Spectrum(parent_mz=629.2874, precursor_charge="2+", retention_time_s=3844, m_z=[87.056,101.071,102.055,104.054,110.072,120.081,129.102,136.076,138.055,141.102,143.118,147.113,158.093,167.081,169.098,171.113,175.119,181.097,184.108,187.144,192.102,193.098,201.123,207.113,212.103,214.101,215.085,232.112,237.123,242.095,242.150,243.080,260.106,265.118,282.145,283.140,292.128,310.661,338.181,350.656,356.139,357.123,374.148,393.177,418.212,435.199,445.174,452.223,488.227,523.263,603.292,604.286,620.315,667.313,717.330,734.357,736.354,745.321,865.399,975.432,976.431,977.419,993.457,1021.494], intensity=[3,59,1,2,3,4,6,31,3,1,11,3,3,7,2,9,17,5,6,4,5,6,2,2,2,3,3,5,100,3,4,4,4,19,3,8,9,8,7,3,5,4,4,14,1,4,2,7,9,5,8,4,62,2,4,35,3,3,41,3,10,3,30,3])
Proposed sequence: TYQMNPANYR (confidence 99%)
Mods: none
Calculated monoisotopic mass: 1256.5608 Da
Cleavages seen: 8 of 9
Peak labels: a(2) (237.12), y(5) (620.32), immonium Q (101.07), y(7) (865.40), y(6) (734.36), immonium Y (136.08), y(8) (993.46), b(2) (265.12), y(1) (175.12), b(3) (393.18), y(8)-17 (976.43), int YQ (292.13), y(5)^2+ (310.66), int NPA (283.14), y(5)-17 (603.29), y(3) (452.22), y(2) (338.18), int NP-28 (184.11), y(4) (523.26), int QM-28 (232.11), int QM (260.11), y(3)-17 (435.20), y(6)-17 (717.33), int QMN (374.15), immonium N (87.06), y(1)-17 (158.09), int PA (169.10), immonium M (104.05), int NP (212.10), int PA-28 (141.10)

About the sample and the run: The sample is from Glycine max. The sample: material: leaf; setting: growth chamber, vermiculite; time: 28 days after planting. The peptides result from digestion with trypsin. Acquired on Q Exactive HF.